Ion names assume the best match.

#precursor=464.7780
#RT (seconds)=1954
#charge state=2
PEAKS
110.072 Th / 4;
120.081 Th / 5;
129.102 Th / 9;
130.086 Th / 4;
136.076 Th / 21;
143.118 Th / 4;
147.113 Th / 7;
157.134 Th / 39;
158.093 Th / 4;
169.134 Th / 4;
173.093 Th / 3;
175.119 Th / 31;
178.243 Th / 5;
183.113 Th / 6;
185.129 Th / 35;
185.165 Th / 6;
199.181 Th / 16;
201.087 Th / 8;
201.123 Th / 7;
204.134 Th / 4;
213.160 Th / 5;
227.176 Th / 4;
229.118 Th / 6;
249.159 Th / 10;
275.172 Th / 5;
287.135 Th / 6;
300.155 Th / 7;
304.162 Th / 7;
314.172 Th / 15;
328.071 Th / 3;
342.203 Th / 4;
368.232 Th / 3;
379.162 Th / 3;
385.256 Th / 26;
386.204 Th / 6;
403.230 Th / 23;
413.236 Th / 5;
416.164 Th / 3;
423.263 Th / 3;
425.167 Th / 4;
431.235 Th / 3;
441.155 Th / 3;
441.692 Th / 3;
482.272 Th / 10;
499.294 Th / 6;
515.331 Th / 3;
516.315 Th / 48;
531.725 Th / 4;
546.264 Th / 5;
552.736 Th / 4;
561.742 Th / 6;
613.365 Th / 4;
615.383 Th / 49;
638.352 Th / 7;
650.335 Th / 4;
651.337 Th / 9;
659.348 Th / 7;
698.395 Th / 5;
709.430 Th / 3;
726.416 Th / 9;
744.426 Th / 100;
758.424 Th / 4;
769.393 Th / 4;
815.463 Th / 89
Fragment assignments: 157.134 -> a2+ | 158.093 -> y1-NH3+ | 173.093 -> internal AE-CO | 175.119 -> y1+ | 185.129 -> b2+ | 185.165 -> internal VI-CO | 201.087 -> internal AE | 201.123 -> internal EV-CO | 213.160 -> internal VI | 229.118 -> internal EV | 287.135 -> y2-NH3+ | 300.155 -> internal AEV | 304.162 -> y2+ | 314.172 -> b3+ | 342.203 -> internal EVI | 386.204 -> y3-NH3+ | 403.230 -> y3+ | 413.236 -> b4+ | 516.315 -> y4+ | 615.383 -> y5+ | 726.416 -> y6-H2O+ | 744.426 -> y6+ | 815.463 -> y7+
Proposed sequence: IAEVIVER (0.99)
Modified residues: none
Molecular formula: C41H73N11O13
Calculated mass: 927.5389 Da
Precursor error: +2.7 ppm
Backbone bonds with an ion: 7 of 7
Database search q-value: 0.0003
Residues the ladder does not order: none

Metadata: The sample analysed here came from Moorella thermoacetica ATCC 39073. Sample details: strain: ATCC 39073. Digestion of the proteins employed trypsin. Spectra were acquired by HCD fragmentation; the instrument was Orbitrap Fusion Lumos.